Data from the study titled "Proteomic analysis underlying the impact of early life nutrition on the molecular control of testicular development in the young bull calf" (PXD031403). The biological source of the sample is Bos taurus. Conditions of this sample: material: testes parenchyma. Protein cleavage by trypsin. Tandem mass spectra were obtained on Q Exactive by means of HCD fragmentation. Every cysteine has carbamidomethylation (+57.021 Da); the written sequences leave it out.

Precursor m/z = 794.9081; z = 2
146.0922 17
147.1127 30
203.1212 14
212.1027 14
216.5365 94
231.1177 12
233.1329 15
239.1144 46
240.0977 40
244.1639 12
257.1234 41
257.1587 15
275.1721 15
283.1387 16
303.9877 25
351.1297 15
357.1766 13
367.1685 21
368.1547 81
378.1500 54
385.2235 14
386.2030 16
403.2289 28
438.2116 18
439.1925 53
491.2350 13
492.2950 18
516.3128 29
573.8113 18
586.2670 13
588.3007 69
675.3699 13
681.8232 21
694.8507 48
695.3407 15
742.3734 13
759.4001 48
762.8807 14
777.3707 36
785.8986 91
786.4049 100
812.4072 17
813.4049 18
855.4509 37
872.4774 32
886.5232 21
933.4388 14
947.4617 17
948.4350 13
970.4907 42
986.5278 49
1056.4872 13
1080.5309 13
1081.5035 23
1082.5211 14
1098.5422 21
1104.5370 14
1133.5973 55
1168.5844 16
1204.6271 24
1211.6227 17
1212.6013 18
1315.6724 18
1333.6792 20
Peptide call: QQQAFNINELQQK 99%
Mods: none
Formula: C68H109N21O23
Calculated mass: 1587.8005 Da
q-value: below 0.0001
From protein: GRIP and coiled-coil domain containing 2 (GCC2, E1BB16)
Position in protein: 507-519
Species: Bos taurus
Observed mass: 1587.802 Da
Order not shown by the fragments: N8-E9
Fragment assignments: 147.1127 = y1, 239.1144 = b2-H2O, 240.0977 = b2-NH3, 257.1234 = b2, 257.1587 = y2-H2O, 275.1721 = y2, 357.1766 = int(INE), 367.1685 = b3-H2O, 368.1547 = b3-NH3, 386.2030 = y3-NH3, 403.2289 = y3, 438.2116 = b4-H2O, 439.1925 = b4-NH3, 516.3128 = y4, 586.2670 = b5-NH3, 742.3734 = y6-NH3, 759.4001 = y6, 785.8986 = precursor-H2O 2+, 786.4049 = precursor-NH3 2+, 812.4072 = b7-H2O, 813.4049 = b7-H2O 13C, 855.4509 = y7-NH3, 872.4774 = y7, 986.5278 = y8, 1056.4872 = b9-NH3, 1133.5973 = y9, 1168.5844 = b10-H2O, 1204.6271 = y10, 1315.6724 = y11-NH3